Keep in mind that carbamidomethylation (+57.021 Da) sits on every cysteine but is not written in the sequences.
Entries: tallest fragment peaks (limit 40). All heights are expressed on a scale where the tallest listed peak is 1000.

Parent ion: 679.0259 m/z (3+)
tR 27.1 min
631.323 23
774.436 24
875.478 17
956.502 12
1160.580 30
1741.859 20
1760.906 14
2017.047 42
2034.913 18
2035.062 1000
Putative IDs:
#1 RKPVVCSEGFTGETVIQK (toss-up)
Interpreted peaks:
631.323 23 b11(2+)
774.436 24 y7
875.478 17 y8
956.502 12 b8
1160.580 30 b10
1741.859 20 n/a
1760.906 14 b16
2017.047 42 n/a
2034.913 18 n/a
2035.062 1000 parent

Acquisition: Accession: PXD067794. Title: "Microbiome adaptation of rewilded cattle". The sample was taken from Bos taurus. Experimental condition: material: feces; setting: rewilded free-ranging herd, forest and coastal foraging; extract: microbial cell protein, in-gel tryptic digest. Proteolysis: trypsin. The experiment used timsTOF Pro as its mass spectrometer.